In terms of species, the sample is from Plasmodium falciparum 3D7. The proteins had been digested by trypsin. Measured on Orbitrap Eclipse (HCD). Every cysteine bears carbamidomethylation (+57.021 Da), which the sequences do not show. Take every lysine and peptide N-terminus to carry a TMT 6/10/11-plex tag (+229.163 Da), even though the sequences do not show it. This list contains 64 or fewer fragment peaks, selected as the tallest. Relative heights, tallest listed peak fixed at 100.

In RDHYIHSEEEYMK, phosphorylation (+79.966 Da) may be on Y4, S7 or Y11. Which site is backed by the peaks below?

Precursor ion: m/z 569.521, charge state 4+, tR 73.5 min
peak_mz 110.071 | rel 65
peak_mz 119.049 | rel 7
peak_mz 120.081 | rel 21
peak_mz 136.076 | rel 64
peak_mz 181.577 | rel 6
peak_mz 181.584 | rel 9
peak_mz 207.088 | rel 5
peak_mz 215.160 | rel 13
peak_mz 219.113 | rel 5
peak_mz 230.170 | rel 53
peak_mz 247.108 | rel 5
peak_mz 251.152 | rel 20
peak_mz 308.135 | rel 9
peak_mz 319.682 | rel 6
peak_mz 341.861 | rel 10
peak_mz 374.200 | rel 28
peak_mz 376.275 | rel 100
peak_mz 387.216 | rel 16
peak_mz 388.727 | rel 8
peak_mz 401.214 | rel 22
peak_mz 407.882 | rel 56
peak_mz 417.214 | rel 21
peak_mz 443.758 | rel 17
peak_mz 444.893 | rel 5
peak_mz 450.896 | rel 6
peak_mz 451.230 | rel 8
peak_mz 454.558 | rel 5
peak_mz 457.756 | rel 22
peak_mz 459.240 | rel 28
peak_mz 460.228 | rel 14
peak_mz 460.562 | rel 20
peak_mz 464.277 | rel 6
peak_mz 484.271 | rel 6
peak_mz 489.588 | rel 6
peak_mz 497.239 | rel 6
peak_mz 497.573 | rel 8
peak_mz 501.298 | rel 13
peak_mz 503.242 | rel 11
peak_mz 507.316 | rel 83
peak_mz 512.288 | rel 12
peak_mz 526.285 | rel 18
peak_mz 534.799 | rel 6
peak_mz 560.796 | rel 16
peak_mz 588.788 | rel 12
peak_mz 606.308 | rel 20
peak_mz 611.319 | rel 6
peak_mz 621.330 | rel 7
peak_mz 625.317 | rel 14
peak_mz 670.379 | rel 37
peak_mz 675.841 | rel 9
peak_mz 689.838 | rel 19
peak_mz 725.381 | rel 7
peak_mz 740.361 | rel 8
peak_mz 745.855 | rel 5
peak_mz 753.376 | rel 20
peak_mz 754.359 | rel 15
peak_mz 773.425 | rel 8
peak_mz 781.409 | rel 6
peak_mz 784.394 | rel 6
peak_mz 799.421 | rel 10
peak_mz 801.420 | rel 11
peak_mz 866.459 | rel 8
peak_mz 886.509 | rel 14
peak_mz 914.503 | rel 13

ion(s): b4++ at 401.214, b5++ at 457.756 and b6++ at 526.285 | fits: S7 | does not fit: Y4. It is S7, and not Y11, that fits y3+ at 670.379 and y4+ at 799.421. The modification is assigned to S7: RDHYIHS(ph)EEEYMK.

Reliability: 0.99
Peaks accounted for: 376.28 [y1+] | 507.32 [y2+] | 670.38 [y3+] | 799.42 [y4+] | 501.30 [b2+] | 251.15 [b2++] | 319.68 [b3++] | 801.42 [b4+] | 401.21 [b4++] | 914.50 [b5+] | 457.76 [b5++] | 526.29 [b6++] | 781.41 [y4-H2O+] | 484.27 [b2-NH3+] | 621.33 [b3-NH3+] | 784.39 [b4-NH3+] | 560.80 [b7-H3PO4++] | 625.32 [b8-H3PO4++] | 689.84 [b9-H3PO4++] | 754.36 [b10-H3PO4++] | 773.43 [a4+] | 886.51 [a5+] | 110.07 [H immonium] | 136.08 [Y immonium] | 230.17 [tag ion]